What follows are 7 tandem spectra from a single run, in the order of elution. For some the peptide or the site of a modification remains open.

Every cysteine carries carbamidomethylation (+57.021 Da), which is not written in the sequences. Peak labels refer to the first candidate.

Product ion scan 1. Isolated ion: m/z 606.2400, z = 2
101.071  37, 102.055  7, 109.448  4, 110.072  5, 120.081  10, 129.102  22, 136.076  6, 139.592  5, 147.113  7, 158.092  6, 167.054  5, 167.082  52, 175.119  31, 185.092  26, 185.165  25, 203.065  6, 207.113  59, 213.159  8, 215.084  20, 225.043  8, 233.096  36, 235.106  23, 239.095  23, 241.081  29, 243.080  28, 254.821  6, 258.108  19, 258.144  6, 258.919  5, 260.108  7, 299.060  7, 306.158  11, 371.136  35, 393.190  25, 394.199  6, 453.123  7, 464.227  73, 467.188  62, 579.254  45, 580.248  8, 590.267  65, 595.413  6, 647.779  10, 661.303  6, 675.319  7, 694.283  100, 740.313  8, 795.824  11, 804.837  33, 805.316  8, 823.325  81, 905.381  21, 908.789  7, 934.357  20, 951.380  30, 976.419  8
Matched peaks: 175.12 = y1 +R; 306.16 = y2 +M; 393.19 = y3 +S; 464.23 = y4 +A; 579.25 = y5 +D; 694.28 = y6 +N(deam); 823.33 = y7 +E; 951.38 = y8 +Q; 158.09 = y1-NH3; 805.32 = y7-H2O; 934.36 = y8-NH3; 467.19 = y8-H2O 2+; 243.08 = b2-H2O; 371.14 = b3-H2O; 102.06 = a1; 233.10 = a2; 258.11 = QE internal; 260.11 = MQ internal; 101.07 = imm Q
Putative peptide: EMQEN(deam)DASMR 99%
Protein match: Cytochrome b-c1 complex subunit 1, mitochondrial (UQCRC1, P31930) | Observed mass: 1210.465 Da | Order not fixed by the main ion series: E1-M2

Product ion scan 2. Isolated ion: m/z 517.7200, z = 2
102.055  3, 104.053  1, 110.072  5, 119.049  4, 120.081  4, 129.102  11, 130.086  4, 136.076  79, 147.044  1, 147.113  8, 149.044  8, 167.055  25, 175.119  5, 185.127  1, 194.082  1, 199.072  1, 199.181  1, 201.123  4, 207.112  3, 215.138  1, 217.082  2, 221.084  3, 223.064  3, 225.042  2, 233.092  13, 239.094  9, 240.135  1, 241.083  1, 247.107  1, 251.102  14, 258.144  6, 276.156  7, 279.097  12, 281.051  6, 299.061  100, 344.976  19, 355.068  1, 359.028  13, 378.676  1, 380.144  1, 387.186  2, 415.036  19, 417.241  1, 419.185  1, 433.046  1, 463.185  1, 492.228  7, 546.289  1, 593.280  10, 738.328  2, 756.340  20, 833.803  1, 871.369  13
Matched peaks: 147.11 = y1 +K; 276.16 = y2 +E; 492.23 = y4 +SE; 593.28 = y5 +T; 756.34 = y6 +Y; 378.68 = y6 2+; 871.37 = y7 +N(deam); 279.10 = b2 +YN(deam); 129.10 = y1-H2O; 130.09 = y1-NH3; 258.14 = y2-H2O; 387.19 = y3-H2O; 738.33 = y6-H2O; 251.10 = a2; 380.14 = N(deam)YT internal; 102.06 = imm E; 136.08 = imm Y
Putative peptide: YN(deam)YTSEEK 99%
Observed mass: 1033.425 Da | Order not fixed by the main ion series: S5-E6

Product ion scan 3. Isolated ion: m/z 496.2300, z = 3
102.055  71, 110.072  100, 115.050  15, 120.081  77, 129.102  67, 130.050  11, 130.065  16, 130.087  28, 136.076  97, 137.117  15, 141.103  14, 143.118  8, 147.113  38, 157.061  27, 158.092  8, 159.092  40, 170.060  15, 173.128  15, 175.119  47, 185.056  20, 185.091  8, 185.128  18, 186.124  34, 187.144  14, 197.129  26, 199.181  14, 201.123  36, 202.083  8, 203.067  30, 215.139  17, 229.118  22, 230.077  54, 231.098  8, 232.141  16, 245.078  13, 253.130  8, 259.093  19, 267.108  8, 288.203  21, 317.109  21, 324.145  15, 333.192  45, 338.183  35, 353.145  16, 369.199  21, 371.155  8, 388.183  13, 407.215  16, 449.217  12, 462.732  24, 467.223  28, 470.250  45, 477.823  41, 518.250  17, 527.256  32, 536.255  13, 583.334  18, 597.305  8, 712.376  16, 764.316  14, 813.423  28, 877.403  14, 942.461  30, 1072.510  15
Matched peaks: 147.11 = y1 +K; 333.19 = y2 +W; 470.25 = y3 +H; 583.33 = y4 +I; 712.38 = y5 +E; 813.42 = y6 +T; 407.22 = y6 2+; 942.46 = y7 +E; 536.26 = y8 2+ +E; 467.22 = y11 3+ +NN(deam)V; 202.08 = b2 +SN; 317.11 = b3 +N(deam); 129.10 = y1-H2O; 130.09 = y1-NH3; 462.73 = y7-H2O 2+; 527.26 = y8-H2O 2+; 185.06 = b2-NH3; 102.06 = imm E; 110.07 = imm H; 159.09 = imm W
Putative peptide: SNN(deam)VEETEIHWK 60% / SN(deam)NVEETEIHWK 40%
The site of the modification is ambiguous.
Protein match: Protein TASOR (TASOR, Q9UK61) | Observed mass: 1485.668 Da

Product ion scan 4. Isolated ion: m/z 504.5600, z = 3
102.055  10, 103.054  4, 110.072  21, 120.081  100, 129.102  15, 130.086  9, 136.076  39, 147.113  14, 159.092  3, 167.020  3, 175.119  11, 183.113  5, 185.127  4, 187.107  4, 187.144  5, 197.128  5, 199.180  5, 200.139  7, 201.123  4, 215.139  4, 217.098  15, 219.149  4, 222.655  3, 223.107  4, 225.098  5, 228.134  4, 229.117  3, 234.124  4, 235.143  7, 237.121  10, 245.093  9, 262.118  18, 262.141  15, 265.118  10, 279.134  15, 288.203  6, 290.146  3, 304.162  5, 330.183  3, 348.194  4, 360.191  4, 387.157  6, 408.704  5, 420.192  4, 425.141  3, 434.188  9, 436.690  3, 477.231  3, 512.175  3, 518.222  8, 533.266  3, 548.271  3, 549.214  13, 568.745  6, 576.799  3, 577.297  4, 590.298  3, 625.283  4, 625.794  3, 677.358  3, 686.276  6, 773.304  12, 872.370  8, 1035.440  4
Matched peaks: 147.11 = y1 +K; 262.14 = y2 +D; 434.19 = y4 +GD; 549.21 = y5 +D; 686.28 = y6 +H; 773.30 = y7 +S; 387.16 = y7 2+; 872.37 = y8 +V; 436.69 = y8 2+; 1035.44 = y9 +Y; 518.22 = y9 2+; 568.75 = y10 2+ +T; 262.12 = b2 +FN; 625.28 = b11 2+; 129.10 = y1-H2O; 130.09 = y1-NH3; 245.09 = b2-NH3; 234.12 = a2; 187.11 = VS internal; 187.14 = LT-CO internal; 197.13 = LT-H2O internal; 200.14 = NL-CO internal; 215.14 = LT internal; 225.10 = SH internal; 228.13 = NL internal; 237.12 = TY-CO internal; 265.12 = TY internal; 425.14 = HDGD internal; 110.07 = imm H; 120.08 = imm F; 136.08 = imm Y
Putative peptide: FNLTYVSHDGDDK picked at isotope +1 45% / FN(deam)LTYVSHDGDDK 45%
The extra dalton could be deamidation or an isotope peak.
Protein match: Threonine--tRNA ligase 1, cytoplasmic (TARS1, P26639) | Observed mass: 1510.658 Da (M+1 peak)

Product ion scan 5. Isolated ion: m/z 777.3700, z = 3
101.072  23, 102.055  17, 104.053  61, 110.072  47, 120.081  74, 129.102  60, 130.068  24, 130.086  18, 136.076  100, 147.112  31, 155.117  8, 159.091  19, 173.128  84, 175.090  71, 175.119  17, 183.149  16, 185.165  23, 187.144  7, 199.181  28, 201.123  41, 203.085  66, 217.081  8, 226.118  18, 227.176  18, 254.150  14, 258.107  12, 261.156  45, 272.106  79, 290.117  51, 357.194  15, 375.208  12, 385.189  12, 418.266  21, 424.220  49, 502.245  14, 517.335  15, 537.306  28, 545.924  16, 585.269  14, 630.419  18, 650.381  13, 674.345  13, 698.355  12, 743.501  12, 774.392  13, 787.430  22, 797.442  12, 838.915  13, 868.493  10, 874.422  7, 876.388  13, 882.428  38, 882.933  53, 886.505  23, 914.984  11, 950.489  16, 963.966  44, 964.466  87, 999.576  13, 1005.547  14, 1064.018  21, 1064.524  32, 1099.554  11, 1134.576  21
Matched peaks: 147.11 = y1 +K; 261.16 = y2 +N; 424.22 = y3 +Y; 537.31 = y4 +L; 650.38 = y5 +I; 797.44 = y6 +F; 868.49 = y7 +A; 1005.55 = y8 +H; 1134.58 = y9 +E; 774.39 = y13 2+; 838.92 = y14 2+ +E; 882.43 = y15 2+ +S; 963.97 = y16 2+ +Y; 1064.02 = y18 2+ +SI; 1099.55 = y19 2+ +A; 203.09 = b2 +MA; 290.12 = b3 +S; 129.10 = y1-H2O; 130.09 = y1-NH3; 272.11 = b3-H2O; 385.19 = b4-H2O; 175.09 = a2; 173.13 = SI-CO internal; 199.18 = IL-CO internal; 201.12 = SI internal; 217.08 = SE internal; 227.18 = IL internal; 102.06 = imm E; 104.05 = imm M; 110.07 = imm H; 120.08 = imm F; 136.08 = imm Y; 882.93 = y15 2+ isotope; 964.47 = y16 2+ isotope; 1064.52 = y18 2+ isotope
Putative peptide: MASIYSEEGNIEHAFILYNK picked at isotope +1 80% / MASIYSEEGN(deam)IEHAFILYNK 10%
The extra dalton could be deamidation or an isotope peak.
Protein match: STAM-binding protein (STAMBP, O95630) | Observed mass: 2329.088 Da (M+1 peak)

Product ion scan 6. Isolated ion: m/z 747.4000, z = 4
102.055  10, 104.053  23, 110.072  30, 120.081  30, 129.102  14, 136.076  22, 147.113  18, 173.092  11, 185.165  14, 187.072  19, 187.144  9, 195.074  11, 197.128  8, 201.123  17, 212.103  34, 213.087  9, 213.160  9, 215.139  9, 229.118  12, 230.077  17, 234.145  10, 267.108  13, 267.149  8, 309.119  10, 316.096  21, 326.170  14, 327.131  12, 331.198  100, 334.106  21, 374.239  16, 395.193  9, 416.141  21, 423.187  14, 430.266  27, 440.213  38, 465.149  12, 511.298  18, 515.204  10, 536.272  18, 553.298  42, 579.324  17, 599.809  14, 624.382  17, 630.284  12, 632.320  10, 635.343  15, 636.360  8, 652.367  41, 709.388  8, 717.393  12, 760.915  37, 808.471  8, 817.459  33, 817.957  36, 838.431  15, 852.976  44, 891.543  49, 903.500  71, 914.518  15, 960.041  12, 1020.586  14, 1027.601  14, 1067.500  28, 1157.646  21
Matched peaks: 147.11 = y1 +K; 374.24 = y3 +NL; 511.30 = y4 +H; 624.38 = y5 +L; 891.54 = y8 +PAV; 1020.59 = y9 +E; 1157.65 = y10 +H; 579.32 = y10 2+; 717.39 = y12 2+ +YL; 760.92 = y13 2+ +S; 817.46 = y14 2+ +L; 852.98 = y15 2+ +A; 903.50 = y16 2+ +T; 960.04 = y17 2+ +L; 212.10 = b2 +NP; 327.13 = b3 +D; 440.21 = b4 +I; 553.30 = b5 +L; 652.37 = b6 +V; 709.39 = b7 +G; 838.43 = b8 +E; 1067.50 = b10 +ND; 129.10 = y1-H2O; 195.07 = b2-NH3; 309.12 = b3-H2O; 423.19 = b4-NH3; 536.27 = b5-NH3; 635.34 = b6-NH3; 173.09 = TA internal; 185.17 = LV-CO internal; 187.07 = GE internal; 187.14 = LT-CO internal; 197.13 = LT-H2O internal; 201.12 = LS internal; 213.09 = PD internal; 213.16 = LV internal; 215.14 = LT internal; 229.12 = DI internal; 230.08 = ND internal; 267.11 = HE internal; 326.17 = PDI internal; 416.14 = GEND internal; 102.06 = imm E; 110.07 = imm H; 136.08 = imm Y; 817.96 = y14 2+ isotope
Putative peptide: NPDILVGENDLTALSYLHEPAVLHNLK picked at isotope +1 90%
Protein match: Unconventional myosin-Vb (MYO5B, Q9ULV0) | Observed mass: 2985.571 Da (M+1 peak) | Order not fixed by the main ion series: N1-P2, N9-D10, Y16-L17, P20-V22, N25-L26
Likely also present: DSMMIEELLVPSK (2+, m/z 746.37): 234.15 = y2; 331.20 = y3; 334.11 = b3; 430.27 = y4; 465.15 = b4; 914.52 = y8; 1027.60 = y9

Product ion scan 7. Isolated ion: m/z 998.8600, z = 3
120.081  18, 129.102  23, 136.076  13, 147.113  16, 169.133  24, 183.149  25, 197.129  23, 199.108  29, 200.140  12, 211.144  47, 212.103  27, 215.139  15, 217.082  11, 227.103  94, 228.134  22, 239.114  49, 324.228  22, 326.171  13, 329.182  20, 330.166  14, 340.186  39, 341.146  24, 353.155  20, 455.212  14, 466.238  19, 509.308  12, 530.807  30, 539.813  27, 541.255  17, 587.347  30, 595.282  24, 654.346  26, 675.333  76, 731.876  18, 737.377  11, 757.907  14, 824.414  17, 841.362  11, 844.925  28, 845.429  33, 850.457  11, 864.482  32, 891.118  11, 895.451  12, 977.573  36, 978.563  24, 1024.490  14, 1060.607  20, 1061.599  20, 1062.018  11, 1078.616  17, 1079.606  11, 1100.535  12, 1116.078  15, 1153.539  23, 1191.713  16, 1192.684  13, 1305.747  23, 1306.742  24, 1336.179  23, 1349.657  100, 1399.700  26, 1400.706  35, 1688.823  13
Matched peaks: 147.11 = y1 +K; 509.31 = y4 +YAK; 824.41 = y7 +AED; 895.45 = y8 +A; 1024.49 = y9 +E; 1153.54 = y10 +E; 1349.66 = y12 +PV; 675.33 = y12 2+; 731.88 = y13 2+ +L; 1688.82 = y15 +PE; 844.93 = y15 2+; 211.14 = b2 +LP; 324.23 = b3 +I; 864.48 = b8; 977.57 = b9 +I; 1078.62 = b10 +T; 1305.75 = b12 +IN; 129.10 = y1-H2O; 1060.61 = b10-H2O; 183.15 = a2; 326.17 = PVE internal; 329.18 = TIN internal; 340.19 = IPE internal; 341.15 = NPE internal; 455.21 = PVEE internal; 654.35 = PESQVI internal; 136.08 = imm Y; 845.43 = y15 2+ isotope; 1306.74 = b12 isotope
Putative peptide: LPIPESQVITINPELPVEEAAEDYAKK picked at isotope +1 55% / LPIPESQVITIN(deam)PELPVEEAAEDYAKK 35%
The extra dalton could be deamidation or an isotope peak.
Protein match: 6-phosphogluconolactonase (PGLS, O95336) | Observed mass: 2993.558 Da (M+1 peak)

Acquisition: Species of origin: Homo sapiens. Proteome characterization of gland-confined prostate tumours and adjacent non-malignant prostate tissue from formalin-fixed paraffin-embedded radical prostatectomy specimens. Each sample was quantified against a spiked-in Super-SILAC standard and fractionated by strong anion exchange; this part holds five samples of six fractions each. Sample conditions: material: prostate tissue, formalin-fixed paraffin-embedded; method: Super-SILAC spike-in standard, SAX fractionation, Q Exactive; extract: whole cell protein extract, FASP digest. Peptides were produced with trypsin as the protease. Fragmentation method: HCD.